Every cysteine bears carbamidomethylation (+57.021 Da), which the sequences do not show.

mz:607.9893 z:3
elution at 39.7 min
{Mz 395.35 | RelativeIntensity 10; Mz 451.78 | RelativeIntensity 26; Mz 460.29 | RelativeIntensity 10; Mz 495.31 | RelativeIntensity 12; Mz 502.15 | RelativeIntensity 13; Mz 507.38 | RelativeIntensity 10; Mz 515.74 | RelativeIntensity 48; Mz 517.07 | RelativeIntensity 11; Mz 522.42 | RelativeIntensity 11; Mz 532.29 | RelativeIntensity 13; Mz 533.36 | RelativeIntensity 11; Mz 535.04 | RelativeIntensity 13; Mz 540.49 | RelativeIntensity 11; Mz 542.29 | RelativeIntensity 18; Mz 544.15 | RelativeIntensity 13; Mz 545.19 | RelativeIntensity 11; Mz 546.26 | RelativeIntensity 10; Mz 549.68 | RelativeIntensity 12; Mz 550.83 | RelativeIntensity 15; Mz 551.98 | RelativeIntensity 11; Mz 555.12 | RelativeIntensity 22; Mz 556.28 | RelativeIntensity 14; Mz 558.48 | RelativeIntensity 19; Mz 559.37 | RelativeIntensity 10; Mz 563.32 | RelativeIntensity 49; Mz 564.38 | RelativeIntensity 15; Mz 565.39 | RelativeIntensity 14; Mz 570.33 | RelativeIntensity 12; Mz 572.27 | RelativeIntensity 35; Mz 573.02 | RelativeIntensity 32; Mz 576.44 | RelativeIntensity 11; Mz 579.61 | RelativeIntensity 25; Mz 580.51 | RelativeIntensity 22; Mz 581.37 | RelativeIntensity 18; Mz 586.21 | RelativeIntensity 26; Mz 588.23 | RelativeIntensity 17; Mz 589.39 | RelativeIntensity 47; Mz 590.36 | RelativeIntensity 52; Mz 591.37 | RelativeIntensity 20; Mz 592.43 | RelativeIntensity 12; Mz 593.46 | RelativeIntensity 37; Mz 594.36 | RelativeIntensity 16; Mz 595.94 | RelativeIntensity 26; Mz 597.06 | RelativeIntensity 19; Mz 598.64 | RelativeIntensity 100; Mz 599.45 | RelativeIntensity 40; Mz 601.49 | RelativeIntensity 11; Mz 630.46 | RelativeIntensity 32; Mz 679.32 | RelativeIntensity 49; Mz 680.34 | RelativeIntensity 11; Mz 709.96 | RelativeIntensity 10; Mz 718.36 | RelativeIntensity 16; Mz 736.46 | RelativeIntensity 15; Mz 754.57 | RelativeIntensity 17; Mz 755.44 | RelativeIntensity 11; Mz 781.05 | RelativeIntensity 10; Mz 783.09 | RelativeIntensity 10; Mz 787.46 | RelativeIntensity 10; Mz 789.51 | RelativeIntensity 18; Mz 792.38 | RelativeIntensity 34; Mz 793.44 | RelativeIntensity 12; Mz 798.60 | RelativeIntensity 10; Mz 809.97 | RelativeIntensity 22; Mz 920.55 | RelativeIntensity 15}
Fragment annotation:
| m/z | ion |
|---|---|
| 395.35 | b7(2+) |
| 451.78 | b8(2+) or y8-18(2+) |
| 515.74 | b9(2+) |
| 532.29 | y5 |
| 563.32 | b5 |
| 564.38 | b5 13C |
| 572.27 | b10(2+) |
| 630.46 | y11(2+) |
| 679.32 | y6 |
| 680.34 | y6 13C |
| 709.96 | b12(2+) |
| 789.51 | b7 |
| 792.38 | y7 |
| 793.44 | y7 13C |
| 809.97 | b14(2+) |
| 920.55 | y8 |
Suggested sequence: PQSHLPELQLFQAEGK - very strong
Modifications: none | Theoretical neutral mass: 1820.9421 Da | Mass error: +2.2 ppm | Backbone bonds with an ion: 8 of 15 | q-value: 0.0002 | Termini: one end was not made by the enzyme | Order not fixed by the main ion series: P1-L5, P6-E7, A13-E14, G15-K16

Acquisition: Sample conditions: run type: standard; material: synthetic tryptic peptide pool. These are CID spectra acquired on Orbitrap Fusion ETD. Expect fragment mass errors of up to 0.5 m/z. These are synthetic peptides, not a digest.